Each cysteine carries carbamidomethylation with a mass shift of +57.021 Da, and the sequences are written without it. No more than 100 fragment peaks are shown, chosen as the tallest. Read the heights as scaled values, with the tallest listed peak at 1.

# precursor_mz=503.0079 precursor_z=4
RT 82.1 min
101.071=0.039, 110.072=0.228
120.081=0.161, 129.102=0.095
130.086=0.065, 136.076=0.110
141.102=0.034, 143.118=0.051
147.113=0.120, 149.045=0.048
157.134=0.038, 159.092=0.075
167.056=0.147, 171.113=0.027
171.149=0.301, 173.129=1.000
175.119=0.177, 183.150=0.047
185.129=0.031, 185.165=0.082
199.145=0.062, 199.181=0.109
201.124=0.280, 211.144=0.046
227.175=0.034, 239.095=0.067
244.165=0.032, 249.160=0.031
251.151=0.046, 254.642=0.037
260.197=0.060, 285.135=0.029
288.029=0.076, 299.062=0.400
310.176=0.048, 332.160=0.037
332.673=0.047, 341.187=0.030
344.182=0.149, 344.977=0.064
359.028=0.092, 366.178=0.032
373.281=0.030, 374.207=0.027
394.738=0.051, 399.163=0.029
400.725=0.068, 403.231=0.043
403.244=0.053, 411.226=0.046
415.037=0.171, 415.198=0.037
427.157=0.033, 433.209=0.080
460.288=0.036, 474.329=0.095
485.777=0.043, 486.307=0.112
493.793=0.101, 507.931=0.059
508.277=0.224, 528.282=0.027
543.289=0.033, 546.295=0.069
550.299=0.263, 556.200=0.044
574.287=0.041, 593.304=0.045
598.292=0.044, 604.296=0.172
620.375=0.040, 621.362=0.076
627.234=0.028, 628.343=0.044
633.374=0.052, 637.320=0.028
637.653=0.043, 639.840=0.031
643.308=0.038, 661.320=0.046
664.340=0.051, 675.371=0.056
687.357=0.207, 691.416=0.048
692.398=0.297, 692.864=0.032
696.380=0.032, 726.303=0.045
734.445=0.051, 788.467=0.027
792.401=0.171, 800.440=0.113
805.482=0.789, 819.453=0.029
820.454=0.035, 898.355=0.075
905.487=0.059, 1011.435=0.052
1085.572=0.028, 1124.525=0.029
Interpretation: VVSSDHEAVN[Deamidated]GILHFIDR, 0.99
Chemical formula: C88H137N25O29 | Mass error: +0.5 ppm | Share of listed intensity explained: 24% | Protein match: Stabilin-1 (STAB1, Q9NY15) | Location: 1689-1706 | Species: Homo sapiens | Measured neutral mass: 2008.002 Da | Residues whose order the peaks leave open: S3-D5, A8-V9, G11-I12, I16-D17
Explained peaks: imm H at 110.072; imm F at 120.081; a2 at 171.149; y1 at 175.119; b2 at 199.145; y5^2 at 344.182; y6^2 at 400.725; y3 at 403.231; int(SSDH) at 427.157; y8^2 at 485.777; y13^3 at 507.931; y9^2 at 543.289; y4 at 550.299; y16^3 at 604.296; y11^2 at 628.343; y17^3 at 637.320; y17^3 M+1 at 637.653; y5 at 687.357; y12^2 at 692.864; y6 at 800.440; y9 at 1085.572

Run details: Sampled organism(s): Homo sapiens. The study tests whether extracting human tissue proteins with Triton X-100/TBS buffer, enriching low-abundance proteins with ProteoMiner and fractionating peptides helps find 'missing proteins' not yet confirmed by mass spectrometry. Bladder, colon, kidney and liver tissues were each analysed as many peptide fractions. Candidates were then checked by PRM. Conditions of this sample: material: kidney tissue; method: LC-MS/MS, Q Exactive HF. Cleaved with trypsin. The fragmentation method was HCD.